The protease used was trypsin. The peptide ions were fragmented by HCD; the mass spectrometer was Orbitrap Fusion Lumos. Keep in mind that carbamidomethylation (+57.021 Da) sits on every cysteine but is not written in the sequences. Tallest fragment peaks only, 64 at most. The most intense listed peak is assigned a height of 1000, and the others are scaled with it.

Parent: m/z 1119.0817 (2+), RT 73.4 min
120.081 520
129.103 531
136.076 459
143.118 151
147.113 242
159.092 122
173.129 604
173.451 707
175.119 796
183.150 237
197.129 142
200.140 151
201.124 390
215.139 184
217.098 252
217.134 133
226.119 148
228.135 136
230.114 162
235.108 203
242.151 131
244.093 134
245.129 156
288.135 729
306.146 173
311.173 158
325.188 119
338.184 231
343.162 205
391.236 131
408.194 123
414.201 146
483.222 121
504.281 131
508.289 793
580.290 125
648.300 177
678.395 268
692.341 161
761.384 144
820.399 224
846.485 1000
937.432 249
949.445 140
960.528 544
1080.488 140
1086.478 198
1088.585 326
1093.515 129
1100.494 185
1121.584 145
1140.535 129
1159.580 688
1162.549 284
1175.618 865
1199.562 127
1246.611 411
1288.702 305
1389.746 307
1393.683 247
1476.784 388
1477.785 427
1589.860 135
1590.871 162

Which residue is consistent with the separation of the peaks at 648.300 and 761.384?
The spacing of 113.084 matches leucine or isoleucine (L/I), whose residue mass is 113.084.

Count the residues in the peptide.
Residue count: 22.

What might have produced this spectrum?
FSALGGDLSTLSQNPAGIGIYR (prob. 99%)

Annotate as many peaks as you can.
175.119: y1 +R, 338.184: y2 +Y, 508.289: y4 +GI, 678.395: y6 +GI, 846.485: y8 +PA, 960.528: y9 +N, 1088.585: y10 +Q, 1175.618: y11 +S, 1288.702: y12 +L, 1389.746: y13 +T, 1476.784: y14 +S, 1589.860: y15 +L, 235.108: b2 +FS, 306.146: b3 +A, 648.300: b7, 761.384: b8 +L, 217.098: b2-18, 288.135: b3-18, 173.129: internal LS-28, 197.129: internal TL-18, 201.124: internal LS, 215.139: internal TL, 226.119: internal PAG, 228.135: internal LGG, 242.151: internal ALG, 343.162: internal LGGD, 120.081: F immonium, 136.076: Y immonium, 1477.785: y14 M+1, 1590.871: y15 M+1